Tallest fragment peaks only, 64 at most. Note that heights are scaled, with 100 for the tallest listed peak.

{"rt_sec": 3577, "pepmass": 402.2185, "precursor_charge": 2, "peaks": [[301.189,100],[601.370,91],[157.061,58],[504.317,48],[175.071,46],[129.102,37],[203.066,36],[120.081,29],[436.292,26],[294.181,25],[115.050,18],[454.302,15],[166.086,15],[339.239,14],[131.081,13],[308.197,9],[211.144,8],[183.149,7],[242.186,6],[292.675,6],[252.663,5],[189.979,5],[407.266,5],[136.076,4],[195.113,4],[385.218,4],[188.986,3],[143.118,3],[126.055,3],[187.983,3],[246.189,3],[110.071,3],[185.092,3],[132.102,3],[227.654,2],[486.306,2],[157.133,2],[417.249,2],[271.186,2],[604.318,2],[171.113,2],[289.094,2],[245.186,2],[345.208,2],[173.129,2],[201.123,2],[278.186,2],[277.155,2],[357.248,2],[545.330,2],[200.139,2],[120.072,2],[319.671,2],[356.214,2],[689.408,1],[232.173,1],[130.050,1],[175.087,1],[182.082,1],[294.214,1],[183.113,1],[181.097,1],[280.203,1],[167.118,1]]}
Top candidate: SDPPLKF (confidence 99%)
Formula: C38H58N8O11
Calculated mass: 802.4225 Da
Bond coverage: 5 of 6
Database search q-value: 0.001
Source protein: Heterogeneous nuclear ribonucleoprotein F (HNRNPF, P52597)
Protein positions: 195-201
Organism: Homo sapiens
Neutral mass: 802.422 Da
Order not shown by the fragments: S1-D2
Peak assignments: 166.086 y1 +F; 294.181 y2 +K; 407.266 y3 +L; 504.317 y4 +P; 252.663 y4(2+); 601.370 y5 +P; 301.189 y5(2+); 203.066 b2 +SD; 277.155 y2-17; 486.306 y4-18; 292.675 y5-17(2+); 175.071 a2; 167.118 PP-28 internal; 183.149 PL-28 internal; 195.113 PP internal; 211.144 PL internal; 242.186 LK internal; 308.197 PPL internal; 339.239 PLK internal; 436.292 PPLK internal; 120.081 immonium F

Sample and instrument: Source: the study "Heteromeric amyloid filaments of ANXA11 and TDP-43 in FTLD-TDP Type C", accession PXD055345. The sample was sourced from Homo sapiens. Recorded for this sample: material: prefrontal cortex, sarkosyl-insoluble filament extract; clinical group: FTLD-TDP type C; extract: sarkosyl-insoluble, chymotrypsin digest; fraction: 1. The protease used was chymotrypsin. Fragmentation was carried out by HCD, with Q Exactive Plus as the instrument.